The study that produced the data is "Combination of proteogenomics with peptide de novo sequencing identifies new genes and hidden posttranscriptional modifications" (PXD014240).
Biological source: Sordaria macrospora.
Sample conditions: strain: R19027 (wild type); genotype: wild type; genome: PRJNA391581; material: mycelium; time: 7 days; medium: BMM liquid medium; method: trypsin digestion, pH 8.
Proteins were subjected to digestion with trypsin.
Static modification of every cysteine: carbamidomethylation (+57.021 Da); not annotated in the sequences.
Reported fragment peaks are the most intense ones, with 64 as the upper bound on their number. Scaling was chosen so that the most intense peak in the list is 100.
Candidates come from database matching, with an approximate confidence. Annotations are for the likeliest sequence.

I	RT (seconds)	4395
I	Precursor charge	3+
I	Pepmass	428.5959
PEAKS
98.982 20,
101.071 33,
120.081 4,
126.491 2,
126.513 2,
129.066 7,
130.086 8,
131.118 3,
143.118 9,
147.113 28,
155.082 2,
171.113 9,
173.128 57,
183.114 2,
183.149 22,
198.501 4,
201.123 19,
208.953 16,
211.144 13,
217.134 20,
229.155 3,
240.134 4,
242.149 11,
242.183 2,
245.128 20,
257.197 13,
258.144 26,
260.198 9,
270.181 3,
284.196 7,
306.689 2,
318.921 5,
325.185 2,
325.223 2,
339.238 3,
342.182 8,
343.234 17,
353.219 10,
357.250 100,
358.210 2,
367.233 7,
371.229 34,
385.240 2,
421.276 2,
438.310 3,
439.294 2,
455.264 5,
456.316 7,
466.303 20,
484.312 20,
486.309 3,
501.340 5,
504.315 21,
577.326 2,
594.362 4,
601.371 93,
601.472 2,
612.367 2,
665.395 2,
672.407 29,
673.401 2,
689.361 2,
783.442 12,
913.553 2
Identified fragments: immonium Q (101.071), immonium F (120.081), y1-NH3 (130.086), GL-CO internal (143.118), y1 (147.113), GL internal (171.113), a2 (173.128), b2-H2O (183.114), PI-CO internal (183.149), b2 (201.123), PI internal (211.144), PF-CO internal (217.134), b3-H2O (240.134), LQ internal (242.149), PF internal (245.128), b3 (258.144), y2 (260.198), VGL internal (270.181), GLL internal (284.196), y3-H2O (339.238), PFP internal (342.182), a4 (343.234), b4-H2O (353.219), y3 (357.250), FPI internal (358.210), b4 (371.229), PFPI internal (455.264), a5 (456.316), b5-H2O (466.303), b5 (484.312), y4-H2O (486.309), y4 (504.315), b6-H2O (594.362), y5 (601.371), b6 (612.367), b7-H2O (665.395), y6 (672.407), y7-NH3 (783.442), y8 (913.553)
Sequence: TVGLLQAPFPIK
P(correct): 99%
Precursor error: +0.7 ppm | Share of listed intensity explained: 86% | Bond coverage: 10 of 11 | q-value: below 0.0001 | Source protein: glutamine--tRNA ligase (SMACR_03036, A0A8S8ZTZ8) | Location: 494-505 | Residues whose order the peaks leave open: T1-V2